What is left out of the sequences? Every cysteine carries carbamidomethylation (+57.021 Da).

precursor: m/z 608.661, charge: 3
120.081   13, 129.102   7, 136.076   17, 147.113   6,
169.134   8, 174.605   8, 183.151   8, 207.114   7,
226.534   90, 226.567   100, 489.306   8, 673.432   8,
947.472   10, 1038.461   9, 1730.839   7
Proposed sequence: HCLLNGLDDIALTLQK
Assignment confidence: highly likely
Modifications: only the fixed ones; Molecular formula: C79H134N22O25S; Theoretical neutral mass: 1822.9611 Da; Explained intensity: 12%; Backbone bonds with an ion: 4 of 15; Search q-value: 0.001; Precursor neutral mass: 1822.961 Da; Order taken from the database: H1-D9, A11-L12, T13-Q15
Peak annotations:
129.102 y1-18
147.113 y1
489.306 y4
673.432 y6
1038.461 b9

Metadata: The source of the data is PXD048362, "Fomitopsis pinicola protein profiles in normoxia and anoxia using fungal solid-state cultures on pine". The sample analysed here came from Fomitopsis pinicola. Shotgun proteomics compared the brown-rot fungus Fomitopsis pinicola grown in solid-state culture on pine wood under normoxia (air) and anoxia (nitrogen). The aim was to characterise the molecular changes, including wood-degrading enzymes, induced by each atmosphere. The proteins underwent trypsin digestion. MS instrument: Orbitrap Exploris 480.